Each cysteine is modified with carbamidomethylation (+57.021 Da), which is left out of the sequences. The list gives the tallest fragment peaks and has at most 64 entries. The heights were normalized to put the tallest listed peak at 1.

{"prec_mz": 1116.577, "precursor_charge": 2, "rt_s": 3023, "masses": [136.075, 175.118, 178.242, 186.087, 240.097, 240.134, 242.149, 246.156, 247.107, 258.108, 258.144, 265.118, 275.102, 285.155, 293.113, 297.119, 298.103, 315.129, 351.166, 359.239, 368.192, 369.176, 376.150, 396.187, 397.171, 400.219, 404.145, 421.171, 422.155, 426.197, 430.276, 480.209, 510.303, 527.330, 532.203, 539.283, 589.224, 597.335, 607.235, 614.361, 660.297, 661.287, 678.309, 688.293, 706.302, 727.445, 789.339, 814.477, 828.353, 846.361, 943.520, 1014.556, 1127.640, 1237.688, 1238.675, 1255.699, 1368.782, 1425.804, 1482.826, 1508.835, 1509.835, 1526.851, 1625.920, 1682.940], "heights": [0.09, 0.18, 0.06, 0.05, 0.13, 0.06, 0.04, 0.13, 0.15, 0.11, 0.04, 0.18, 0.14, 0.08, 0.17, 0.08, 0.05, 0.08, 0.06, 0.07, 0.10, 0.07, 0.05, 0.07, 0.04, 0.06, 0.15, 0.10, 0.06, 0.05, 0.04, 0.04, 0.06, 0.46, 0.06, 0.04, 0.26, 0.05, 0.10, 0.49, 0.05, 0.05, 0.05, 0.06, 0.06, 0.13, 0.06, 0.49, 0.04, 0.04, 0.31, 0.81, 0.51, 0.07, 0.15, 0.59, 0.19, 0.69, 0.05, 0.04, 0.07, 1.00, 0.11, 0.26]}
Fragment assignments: y1 +R = 175.12, y2 +A = 246.16, y3 +L = 359.24, y4 +A = 430.28, y5 +P = 527.33, y6 +S = 614.36, y7 +I = 727.45, y8 +S = 814.48, y9 +E = 943.52, y10 +A = 1014.56, y11 +I = 1127.64, y12 +Q = 1255.70, y13 +L = 1368.78, y14 +G = 1425.80, y15 +T = 1526.85, y16 +V = 1625.92, y17 +G = 1682.94, b2 +EY = 293.11, b3 +E = 422.16, b5 +QG = 607.24, b6 +V = 706.30, y5-NH3 = 510.30, y6-NH3 = 597.34, y12-H2O = 1237.69, y12-NH3 = 1238.68, y15-H2O = 1508.84, y15-NH3 = 1509.84, b2-H2O = 275.10, b3-H2O = 404.15, b4-H2O = 532.20, b5-H2O = 589.22, b6-H2O = 688.29, b7-H2O = 789.34, b8-H2O = 846.36, a2 = 265.12, a6 = 678.31, internal-QG = 186.09, internal-EQ-H2O = 240.10, internal-GVT-H2O = 240.13, internal-LQ = 242.15, internal-EQ = 258.11, internal-GVT = 258.14, internal-QGV = 285.16, internal-EQG-H2O = 297.12, internal-EQG = 315.13, internal-TGLQ = 400.22, internal-YEQ = 421.17, imm Y = 136.08
Likeliest peptide: EYEQGVTGLQIAESISPALAR (confidence 0.99)
Formula: C97H158N26O34
Calculated mass: 2231.1434 Da
Share of listed intensity explained: 90%
Cleavages seen: 19 of 20
From protein: Threonine--tRNA ligase (thrS, A0A0S3UHV0)
Organism: Prevotella intermedia
Neutral mass: 2231.139 Da
Residues the ladder does not order: E1-Y2

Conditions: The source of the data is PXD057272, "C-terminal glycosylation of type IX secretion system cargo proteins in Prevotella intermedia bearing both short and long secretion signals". This sample is of Prevotella intermedia ATCC 25611 = DSM 20706 origin. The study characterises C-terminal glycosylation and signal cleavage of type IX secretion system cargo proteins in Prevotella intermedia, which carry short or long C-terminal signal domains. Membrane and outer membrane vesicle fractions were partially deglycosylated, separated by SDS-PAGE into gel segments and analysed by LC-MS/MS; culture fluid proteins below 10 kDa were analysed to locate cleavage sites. Sample details: strain: ATCC 25611; medium: brain-heart infusion and tryptic soy broth with hemin, vitamin K and cysteine; time: 24 h growth. Enzyme: trypsin. For these measurements the instrument was Orbitrap Fusion Lumos.